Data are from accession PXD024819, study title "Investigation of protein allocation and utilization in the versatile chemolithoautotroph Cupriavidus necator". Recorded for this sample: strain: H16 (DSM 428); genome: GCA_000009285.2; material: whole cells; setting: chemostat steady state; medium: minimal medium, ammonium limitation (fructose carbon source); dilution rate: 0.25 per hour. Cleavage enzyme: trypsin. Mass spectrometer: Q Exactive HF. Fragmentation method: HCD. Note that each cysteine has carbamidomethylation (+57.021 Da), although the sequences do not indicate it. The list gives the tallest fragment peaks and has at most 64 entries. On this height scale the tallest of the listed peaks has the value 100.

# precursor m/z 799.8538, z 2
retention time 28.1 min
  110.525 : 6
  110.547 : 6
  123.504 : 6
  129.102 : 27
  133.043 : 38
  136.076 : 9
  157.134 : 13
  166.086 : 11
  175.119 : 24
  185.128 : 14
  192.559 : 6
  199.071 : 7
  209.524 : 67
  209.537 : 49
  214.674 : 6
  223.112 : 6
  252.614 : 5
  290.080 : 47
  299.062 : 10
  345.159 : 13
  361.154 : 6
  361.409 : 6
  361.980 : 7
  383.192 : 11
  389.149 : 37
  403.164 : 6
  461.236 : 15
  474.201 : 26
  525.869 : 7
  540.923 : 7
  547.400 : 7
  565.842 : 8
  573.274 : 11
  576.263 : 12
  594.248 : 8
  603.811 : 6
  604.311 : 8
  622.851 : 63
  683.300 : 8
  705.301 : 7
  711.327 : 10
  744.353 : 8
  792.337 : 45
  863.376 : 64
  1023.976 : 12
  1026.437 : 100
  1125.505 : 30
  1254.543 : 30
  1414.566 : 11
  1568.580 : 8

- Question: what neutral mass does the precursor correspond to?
  M = (m/z − 1.00728) × 2 = 1597.693 Da.

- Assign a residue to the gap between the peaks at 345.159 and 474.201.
  The step is 129.042; glutamate (E) has residue mass 129.043 and matches it.

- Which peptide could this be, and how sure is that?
  ALCEVYASEDGQEK
Conf.: almost certain, 99%

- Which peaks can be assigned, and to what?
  {"y4": 461.236, "y5": 576.263, "y6": 705.301, "y7": 792.337, "y8": 863.376, "y9": 1026.437, "y10": 1125.505, "y11": 1254.543, "y12": 1414.566, "b2": 185.128, "b3": 345.159, "b4": 474.201, "b5": 573.274, "y1-H2O": 129.102, "a2": 157.134, "int CE": 290.080, "int CEV": 389.149, "int LCE": 403.164, "imm C(cam)": 133.043, "imm Y": 136.076}

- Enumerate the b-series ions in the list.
  b2, b3, b4 and b5.